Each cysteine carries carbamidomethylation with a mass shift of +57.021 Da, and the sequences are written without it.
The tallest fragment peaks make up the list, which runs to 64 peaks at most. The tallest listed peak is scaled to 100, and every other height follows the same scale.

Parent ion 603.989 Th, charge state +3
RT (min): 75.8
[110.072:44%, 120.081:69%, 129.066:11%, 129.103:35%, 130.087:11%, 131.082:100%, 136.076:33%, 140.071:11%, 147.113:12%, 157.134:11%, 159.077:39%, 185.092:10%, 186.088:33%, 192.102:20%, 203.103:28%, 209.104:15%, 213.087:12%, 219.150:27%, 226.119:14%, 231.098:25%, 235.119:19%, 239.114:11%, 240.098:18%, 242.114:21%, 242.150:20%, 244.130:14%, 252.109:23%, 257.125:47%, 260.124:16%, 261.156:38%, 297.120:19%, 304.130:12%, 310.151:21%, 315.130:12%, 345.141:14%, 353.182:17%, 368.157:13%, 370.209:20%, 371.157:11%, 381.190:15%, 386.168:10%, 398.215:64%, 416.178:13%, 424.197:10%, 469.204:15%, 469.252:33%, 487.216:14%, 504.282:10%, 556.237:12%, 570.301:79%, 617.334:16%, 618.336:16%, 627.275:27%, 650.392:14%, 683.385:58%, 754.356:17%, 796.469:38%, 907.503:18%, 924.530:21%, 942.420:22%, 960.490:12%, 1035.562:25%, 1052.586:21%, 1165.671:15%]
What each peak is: {"131.08": "y2++", "570.30": "y5", "398.22": "y3", "683.39": "y6", "257.13": "internal QQ", "110.07": "imm(H)", "159.08": "b2", "261.16": "y2", "796.47": "y7", "129.10": "y1-H2O", "469.25": "y4", "186.09": "internal NA", "203.10": "internal TE-CO", "627.28": "b7-H2O", "1035.56": "y9-NH3", "231.10": "internal TE", "252.11": "internal HN", "1052.59": "y9", "924.53": "y8", "242.11": "b3-H2O", "310.15": "internal TAH", "370.21": "internal IQQ", "242.15": "internal IQ", "297.12": "internal ENA-H2O", "907.50": "y8-NH3", "260.12": "b3", "381.19": "y3-NH3", "209.10": "internal AH", "1165.67": "y10", "244.13": "y2-NH3", "345.14": "internal TEN", "416.18": "internal ATEN", "213.09": "internal TE-H2O", "315.13": "internal ENA", "147.11": "y1", "556.24": "b6-H2O", "130.09": "y1-NH3", "371.16": "b4-H2O", "386.17": "internal ENAA", "424.20": "internal TAHN"}
Match: SATENAAIQQLITAHNK (99%)
Elemental formula: C76H128N24O27; Calculated mass: 1808.9381 Da; Matched intensity: 72%; Bond coverage: 12 of 16; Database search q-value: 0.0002; From protein: Pulmonary surfactant-associated protein D (Sftpd, P50404); Position in protein: 292-308; Organism: Mus musculus; Order not fixed by the main ion series: S1-A2, E4-A7

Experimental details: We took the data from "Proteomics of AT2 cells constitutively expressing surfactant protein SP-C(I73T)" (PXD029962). Derived from Mus musculus. Digest: trypsin. The instrument was Q Exactive HF, and the fragmentation method was HCD.